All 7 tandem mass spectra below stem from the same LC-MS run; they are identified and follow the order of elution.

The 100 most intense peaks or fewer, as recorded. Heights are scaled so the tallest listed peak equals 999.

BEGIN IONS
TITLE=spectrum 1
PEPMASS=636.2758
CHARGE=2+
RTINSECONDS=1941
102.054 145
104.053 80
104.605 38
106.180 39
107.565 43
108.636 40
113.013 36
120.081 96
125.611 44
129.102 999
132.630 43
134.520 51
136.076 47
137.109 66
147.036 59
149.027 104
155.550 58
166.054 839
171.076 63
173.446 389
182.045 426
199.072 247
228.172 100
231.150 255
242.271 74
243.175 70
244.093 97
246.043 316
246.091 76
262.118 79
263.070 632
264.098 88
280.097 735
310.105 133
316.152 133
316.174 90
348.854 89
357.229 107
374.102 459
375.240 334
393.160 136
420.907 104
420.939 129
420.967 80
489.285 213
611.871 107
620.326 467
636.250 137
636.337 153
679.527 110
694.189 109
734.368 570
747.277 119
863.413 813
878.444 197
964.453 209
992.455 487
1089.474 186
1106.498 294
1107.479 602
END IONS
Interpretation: KVFGGMNEENM(ox)
Conf.: almost certain, 99%
PTMs: oxidation on M11 | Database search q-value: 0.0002
Assigned peaks: y1 at 166.05, y2 at 280.10, b2 at 228.17, b3 at 375.24, b5 at 489.29, b6 at 620.33, b7 at 734.37, b8 at 863.41, b9 at 992.46, b10 at 1106.50, y2-NH3 at 263.07, b3-H2O at 357.23, b10-NH3 at 1089.47, a9 at 964.45, NE internal at 244.09, MN internal at 246.09, FGG internal at 262.12, FGGM internal at 393.16, E immonium at 102.05, M immonium at 104.05, F immonium at 120.08

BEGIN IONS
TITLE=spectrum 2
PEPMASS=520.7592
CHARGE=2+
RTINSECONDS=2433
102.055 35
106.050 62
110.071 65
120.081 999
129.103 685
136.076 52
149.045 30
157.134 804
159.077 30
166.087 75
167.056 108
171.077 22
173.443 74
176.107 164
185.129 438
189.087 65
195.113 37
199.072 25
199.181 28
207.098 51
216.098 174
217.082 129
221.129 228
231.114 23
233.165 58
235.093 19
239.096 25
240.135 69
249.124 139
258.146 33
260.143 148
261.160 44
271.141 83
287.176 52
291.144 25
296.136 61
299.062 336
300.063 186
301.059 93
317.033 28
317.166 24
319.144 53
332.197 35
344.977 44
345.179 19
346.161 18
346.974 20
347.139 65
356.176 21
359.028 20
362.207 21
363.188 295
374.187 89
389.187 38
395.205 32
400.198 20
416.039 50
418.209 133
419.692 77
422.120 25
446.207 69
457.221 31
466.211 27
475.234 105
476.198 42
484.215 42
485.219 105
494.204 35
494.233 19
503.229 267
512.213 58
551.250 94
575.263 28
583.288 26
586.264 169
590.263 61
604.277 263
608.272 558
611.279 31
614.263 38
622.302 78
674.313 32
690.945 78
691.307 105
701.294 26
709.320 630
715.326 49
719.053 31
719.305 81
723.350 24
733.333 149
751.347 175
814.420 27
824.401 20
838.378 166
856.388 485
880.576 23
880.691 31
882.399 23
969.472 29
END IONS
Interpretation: ALFTGGMKES
Conf.: almost certain, 99%
PTMs: none | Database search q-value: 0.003
Assigned peaks: y1 at 106.05, y2 at 235.09, y3 at 363.19, y4 at 494.23, y5 at 551.25, y6 at 608.27, y7 at 709.32, y8 at 856.39, y9 at 969.47, b2 at 185.13, b3 at 332.20, y2-H2O at 217.08, y3-H2O at 345.18, y3-NH3 at 346.16, y6-H2O at 590.26, y7-H2O at 691.31, y8-H2O at 838.38, y8-H2O^2 at 419.69, b8-NH3^2 at 395.21, a2 at 157.13, TG internal at 159.08, TGG internal at 216.10, FT-CO internal at 221.13, FT-H2O internal at 231.11, LF-CO internal at 233.17, KE-H2O internal at 240.14, FT internal at 249.12, KE internal at 258.15, MK internal at 260.14, LF internal at 261.16, GMK internal at 317.17, TGGM internal at 347.14, LFT internal at 362.21, GGMK internal at 374.19, MKE internal at 389.19, GMKE internal at 446.21, E immonium at 102.06, F immonium at 120.08

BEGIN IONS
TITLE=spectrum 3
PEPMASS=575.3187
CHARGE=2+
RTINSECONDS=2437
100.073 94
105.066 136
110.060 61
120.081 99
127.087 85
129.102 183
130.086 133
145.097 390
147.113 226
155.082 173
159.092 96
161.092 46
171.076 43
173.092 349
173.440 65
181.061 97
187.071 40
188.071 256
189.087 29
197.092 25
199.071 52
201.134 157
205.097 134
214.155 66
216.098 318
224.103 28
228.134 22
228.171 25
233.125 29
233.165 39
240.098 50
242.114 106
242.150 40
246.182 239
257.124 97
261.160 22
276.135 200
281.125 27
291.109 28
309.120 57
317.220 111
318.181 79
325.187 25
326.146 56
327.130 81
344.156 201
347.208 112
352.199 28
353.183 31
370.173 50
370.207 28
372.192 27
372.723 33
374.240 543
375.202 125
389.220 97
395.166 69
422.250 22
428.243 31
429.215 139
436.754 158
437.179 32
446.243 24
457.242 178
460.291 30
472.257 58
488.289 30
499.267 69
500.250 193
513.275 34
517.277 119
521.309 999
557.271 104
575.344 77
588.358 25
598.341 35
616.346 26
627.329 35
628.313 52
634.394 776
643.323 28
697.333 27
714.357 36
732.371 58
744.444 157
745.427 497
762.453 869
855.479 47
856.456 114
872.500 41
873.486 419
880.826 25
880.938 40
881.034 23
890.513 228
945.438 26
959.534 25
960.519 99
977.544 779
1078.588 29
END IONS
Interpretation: ATSQQIFGAVK
Conf.: almost certain, 99%
PTMs: none | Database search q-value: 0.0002
Assigned peaks: y1 at 147.11, y2 at 246.18, y3 at 317.22, y4 at 374.24, y5 at 521.31, y5^2 at 261.16, y6 at 634.39, y7 at 762.45, y8 at 890.51, y9 at 977.54, y10 at 1078.59, b2 at 173.09, y1-H2O at 129.10, y1-NH3 at 130.09, y2-H2O at 228.17, y7-NH3 at 745.43, y8-NH3 at 873.49, y9-H2O at 959.53, y9-NH3 at 960.52, b2-H2O at 155.08, b3-H2O at 242.11, b4-H2O at 370.17, a2 at 145.10, TS-CO internal at 161.09, TS-H2O internal at 171.08, TS internal at 189.09, FG internal at 205.10, QI-CO internal at 214.16, SQ internal at 216.10, GAV internal at 228.13, QI internal at 242.15, QQ internal at 257.12, FGA internal at 276.14, IFG internal at 318.18, SQQ-H2O internal at 326.15, SQQ internal at 344.16, QQI internal at 370.21, FGAV internal at 375.20, QIF internal at 389.22, QIFG internal at 446.24, SQQI internal at 457.24, QQIF internal at 517.28, F immonium at 120.08

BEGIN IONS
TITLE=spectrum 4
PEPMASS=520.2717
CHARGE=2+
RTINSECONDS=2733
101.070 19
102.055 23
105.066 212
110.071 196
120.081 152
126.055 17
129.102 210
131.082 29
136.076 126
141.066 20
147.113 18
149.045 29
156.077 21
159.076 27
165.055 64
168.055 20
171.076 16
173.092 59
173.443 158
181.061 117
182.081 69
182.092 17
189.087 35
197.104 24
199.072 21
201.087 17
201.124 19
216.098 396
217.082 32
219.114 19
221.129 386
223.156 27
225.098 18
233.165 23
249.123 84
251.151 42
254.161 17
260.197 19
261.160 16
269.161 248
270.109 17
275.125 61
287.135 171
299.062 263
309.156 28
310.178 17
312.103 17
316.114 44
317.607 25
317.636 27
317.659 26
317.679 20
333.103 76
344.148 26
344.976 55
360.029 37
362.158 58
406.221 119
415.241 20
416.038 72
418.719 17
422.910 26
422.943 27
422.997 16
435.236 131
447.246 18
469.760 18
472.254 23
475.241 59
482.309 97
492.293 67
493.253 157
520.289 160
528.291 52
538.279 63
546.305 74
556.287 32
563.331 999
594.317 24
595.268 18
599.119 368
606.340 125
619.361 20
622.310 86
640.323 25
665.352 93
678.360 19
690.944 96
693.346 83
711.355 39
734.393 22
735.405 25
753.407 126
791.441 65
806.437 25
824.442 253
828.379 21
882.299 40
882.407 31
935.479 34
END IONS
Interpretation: SQAFISHHL
Conf.: almost certain, 99%
PTMs: none | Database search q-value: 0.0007
Assigned peaks: y2 at 269.16, y3 at 406.22, y4 at 493.25, y5 at 606.34, y6 at 753.41, y7 at 824.44, b2 at 216.10, b3 at 287.14, y2-H2O at 251.15, y4-H2O at 475.24, y7-H2O at 806.44, y8-NH3 at 935.48, b2-NH3 at 199.07, b3-NH3 at 270.11, SHH-H2O internal at 344.15, SHH internal at 362.16, Q immonium at 101.07, H immonium at 110.07, F immonium at 120.08

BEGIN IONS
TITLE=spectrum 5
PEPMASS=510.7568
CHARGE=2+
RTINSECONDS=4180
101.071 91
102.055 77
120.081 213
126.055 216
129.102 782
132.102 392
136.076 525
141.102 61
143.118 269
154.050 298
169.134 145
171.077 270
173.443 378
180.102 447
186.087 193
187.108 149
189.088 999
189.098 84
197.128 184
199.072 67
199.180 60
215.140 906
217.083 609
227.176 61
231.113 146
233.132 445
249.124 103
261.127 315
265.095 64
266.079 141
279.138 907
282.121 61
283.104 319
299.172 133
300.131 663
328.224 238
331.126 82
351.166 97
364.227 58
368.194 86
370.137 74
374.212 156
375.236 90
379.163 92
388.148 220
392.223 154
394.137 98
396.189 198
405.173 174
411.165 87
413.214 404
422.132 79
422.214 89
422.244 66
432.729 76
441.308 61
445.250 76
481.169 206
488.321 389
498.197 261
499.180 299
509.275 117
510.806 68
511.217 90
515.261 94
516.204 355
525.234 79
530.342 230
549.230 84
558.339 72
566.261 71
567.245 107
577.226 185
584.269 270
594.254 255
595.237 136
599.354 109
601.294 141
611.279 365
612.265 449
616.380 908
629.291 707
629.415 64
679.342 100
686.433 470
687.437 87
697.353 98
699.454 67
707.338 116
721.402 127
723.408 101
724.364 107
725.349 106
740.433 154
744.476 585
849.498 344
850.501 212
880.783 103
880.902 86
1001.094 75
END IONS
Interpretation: SENGQLLM(ox)I
Conf.: almost certain, 99%
PTMs: oxidation on M8 | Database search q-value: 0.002
Assigned peaks: y1 at 132.10, y2 at 279.14, y3 at 392.22, b2 at 217.08, b3 at 331.13, b4 at 388.15, b5 at 516.20, b6 at 629.29, y2-CH4SO at 215.14, y2-H2O at 261.13, y3-CH4SO at 328.22, y3-H2O at 374.21, y4-CH4SO at 441.31, y7-CH4SO at 740.43, b2-H2O at 199.07, b4-H2O at 370.14, b5-H2O at 498.20, b5-NH3 at 499.18, b6-H2O at 611.28, b6-NH3 at 612.27, b7-H2O at 724.36, b7-NH3 at 725.35, a2 at 189.09, a6 at 601.29, GQL internal at 299.17, NGQ internal at 300.13, NGQL internal at 413.21, Q immonium at 101.07, E immonium at 102.06

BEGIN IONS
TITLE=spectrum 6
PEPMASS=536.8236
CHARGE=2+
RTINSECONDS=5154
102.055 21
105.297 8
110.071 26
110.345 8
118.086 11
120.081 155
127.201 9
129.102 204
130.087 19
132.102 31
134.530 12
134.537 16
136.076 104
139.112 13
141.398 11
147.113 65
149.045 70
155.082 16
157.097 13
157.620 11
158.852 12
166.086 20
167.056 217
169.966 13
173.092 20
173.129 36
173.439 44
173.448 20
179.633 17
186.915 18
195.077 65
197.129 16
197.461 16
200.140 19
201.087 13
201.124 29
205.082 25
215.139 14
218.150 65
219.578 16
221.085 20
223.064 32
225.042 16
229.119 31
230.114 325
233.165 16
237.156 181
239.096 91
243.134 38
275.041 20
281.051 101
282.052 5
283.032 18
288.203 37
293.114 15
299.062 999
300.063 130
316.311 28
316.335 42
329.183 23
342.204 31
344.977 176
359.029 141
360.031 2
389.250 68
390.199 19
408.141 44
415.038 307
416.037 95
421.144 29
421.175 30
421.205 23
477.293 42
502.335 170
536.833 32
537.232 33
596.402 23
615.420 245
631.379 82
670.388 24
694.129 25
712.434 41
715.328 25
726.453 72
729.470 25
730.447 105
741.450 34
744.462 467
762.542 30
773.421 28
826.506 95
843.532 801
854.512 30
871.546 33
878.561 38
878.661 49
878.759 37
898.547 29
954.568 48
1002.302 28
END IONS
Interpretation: TQVELLTRL
Conf.: almost certain, 99%
PTMs: none | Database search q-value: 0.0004
Assigned peaks: y1 at 132.10, y2 at 288.20, y3 at 389.25, y4 at 502.34, y5 at 615.42, y6 at 744.46, y7 at 843.53, b2 at 230.11, b3 at 329.18, y6-H2O at 726.45, y7-NH3 at 826.51, y8-NH3 at 954.57, y8-H2O^2 at 477.29, VEL internal at 342.20, E immonium at 102.06

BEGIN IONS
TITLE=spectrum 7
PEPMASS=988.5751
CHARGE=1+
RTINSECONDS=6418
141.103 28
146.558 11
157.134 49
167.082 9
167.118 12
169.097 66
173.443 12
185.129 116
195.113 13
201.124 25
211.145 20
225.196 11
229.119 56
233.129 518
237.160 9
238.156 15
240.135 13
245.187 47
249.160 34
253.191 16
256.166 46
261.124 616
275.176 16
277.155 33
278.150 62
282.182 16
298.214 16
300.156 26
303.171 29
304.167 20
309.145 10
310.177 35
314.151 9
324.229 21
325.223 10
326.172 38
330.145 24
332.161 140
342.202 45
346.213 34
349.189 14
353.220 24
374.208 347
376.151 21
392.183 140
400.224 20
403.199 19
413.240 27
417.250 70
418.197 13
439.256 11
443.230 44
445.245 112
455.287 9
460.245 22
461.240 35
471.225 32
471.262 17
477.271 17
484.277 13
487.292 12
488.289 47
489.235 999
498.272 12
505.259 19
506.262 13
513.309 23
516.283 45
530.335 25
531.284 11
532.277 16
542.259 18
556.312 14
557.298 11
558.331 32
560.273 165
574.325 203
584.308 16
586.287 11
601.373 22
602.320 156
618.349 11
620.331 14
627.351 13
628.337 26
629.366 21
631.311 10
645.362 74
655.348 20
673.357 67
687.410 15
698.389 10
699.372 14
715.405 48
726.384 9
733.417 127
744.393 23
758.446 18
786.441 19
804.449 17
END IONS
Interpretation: ALAPYLDLL
Conf.: highly likely, 90%
PTMs: none | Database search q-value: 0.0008
Assigned peaks: y2 at 245.19, y6 at 733.42, y7 at 804.45, b2 at 185.13, b3 at 256.17, b4 at 353.22, b5 at 516.28, b6 at 629.37, b7 at 744.39, y3-H2O at 342.20, y4-H2O at 455.29, y5-H2O at 618.35, y6-H2O at 715.41, y7-H2O at 786.44, b5-H2O at 498.27, b7-H2O at 726.38, a2 at 157.13, a4 at 325.22, a5 at 488.29, a6 at 601.37

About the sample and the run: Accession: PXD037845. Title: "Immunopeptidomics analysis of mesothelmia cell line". Species sampled: Homo sapiens. Digestion protocol: none (no protease). Instrument used: Orbitrap Fusion.